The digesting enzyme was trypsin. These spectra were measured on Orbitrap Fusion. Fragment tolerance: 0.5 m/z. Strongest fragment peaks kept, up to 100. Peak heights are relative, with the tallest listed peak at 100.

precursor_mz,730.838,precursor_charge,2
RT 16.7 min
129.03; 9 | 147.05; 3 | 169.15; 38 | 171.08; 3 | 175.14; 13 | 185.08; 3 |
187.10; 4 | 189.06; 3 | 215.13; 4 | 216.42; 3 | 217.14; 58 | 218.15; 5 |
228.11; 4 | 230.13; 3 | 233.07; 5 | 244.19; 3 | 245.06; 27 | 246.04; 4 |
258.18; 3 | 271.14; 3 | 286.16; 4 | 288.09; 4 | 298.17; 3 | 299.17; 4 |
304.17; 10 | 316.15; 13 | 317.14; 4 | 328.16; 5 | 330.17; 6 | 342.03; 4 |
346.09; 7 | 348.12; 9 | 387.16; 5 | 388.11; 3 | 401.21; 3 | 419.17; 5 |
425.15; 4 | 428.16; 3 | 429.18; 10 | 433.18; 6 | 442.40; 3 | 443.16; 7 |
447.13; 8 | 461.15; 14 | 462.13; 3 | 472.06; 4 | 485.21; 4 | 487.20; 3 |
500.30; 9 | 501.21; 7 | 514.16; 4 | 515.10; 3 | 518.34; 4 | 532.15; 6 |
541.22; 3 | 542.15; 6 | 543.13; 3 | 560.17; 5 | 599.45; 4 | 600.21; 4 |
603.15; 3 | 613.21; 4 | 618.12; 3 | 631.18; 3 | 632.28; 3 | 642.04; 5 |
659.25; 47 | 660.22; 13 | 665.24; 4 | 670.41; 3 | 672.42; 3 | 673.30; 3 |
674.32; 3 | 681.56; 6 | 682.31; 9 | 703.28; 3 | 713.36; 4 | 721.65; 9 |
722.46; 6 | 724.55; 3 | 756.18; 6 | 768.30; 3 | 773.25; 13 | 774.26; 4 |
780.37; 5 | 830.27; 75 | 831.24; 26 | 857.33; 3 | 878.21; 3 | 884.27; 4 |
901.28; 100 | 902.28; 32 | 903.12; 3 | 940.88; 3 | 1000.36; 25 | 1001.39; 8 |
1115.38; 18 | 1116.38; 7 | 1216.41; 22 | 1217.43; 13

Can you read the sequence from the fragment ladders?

The neutral mass calculated from the precursor m/z 730.838 and charge 2+ is 1459.661 Da.

y-ion ladder, read starting at the C-terminus, from H2O plus a proton (19.018):
y1 175.14: +156.12 = R
y2 304.17: +129.03 = E
y? 659.25: +355.08 = a stretch that the mass alone does not identify
y? 773.25: +114.00 = N
y? 830.27: +57.02 = G
y? 901.28: +71.01 = A
y? 1000.36: +99.08 = V
y? 1115.38: +115.02 = D
y? 1216.41: +101.03 = T
Last y -> MH+ (whole peptide): 244.26 = a gap that may be D + E, or F + P, or L/I + M, or M(+15.99) + P (this step gives no order)

Series: b; read from: N-terminus; start: a proton (1.007):
b2 245.06: +244.05 = a gap that may be D + E, or F + P, or L/I + M, or M(+15.99) + P (this step gives no order)
b3 346.09: +101.03 = T
b4 461.15: +115.06 = D
b5 560.17: +99.02 = V
b6 631.18: +71.01 = A

That gives [gap 244.05]TDVAGN[gap 355.08]ER; these steps do not settle the rest.

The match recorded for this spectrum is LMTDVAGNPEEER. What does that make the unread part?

244.05 = LM (calculated 244.125)
355.08 = PEE (calculated 355.138)
Whole peptide: calculated 1459.661 Da, measured 1459.661.

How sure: 0.99
Identified fragments: 901.28 is y8+, 830.27 is y7+, 217.14 is a2+, 659.25 is y5+, 902.28 is y8+ 13C, 245.06 is b2+, 831.24 is y7+ 13C, 1000.36 is y9+, 1216.41 is y11+, 1115.38 is y10+, 461.15 is b4+, 1217.43 is y11+ 13C, 660.22 is y5+ 13C, 773.25 is y6+, 175.14 is y1+, 304.17 is y2+, 721.65 is precursor-H2O++, 1001.39 is y9+ 13C, 1116.38 is y10+ 13C, 346.09 is b3+, 443.16 is b4-H2O+, 532.15 is a5+, 756.18 is y6-NH3+, 542.15 is b5-H2O+, 560.17 is b5+, 328.16 is b3-H2O+, 884.27 is y8-NH3+, 613.21 is b6-H2O+, 286.16 is y2-H2O+, 631.18 is b6+, 462.13 is b4+ 13C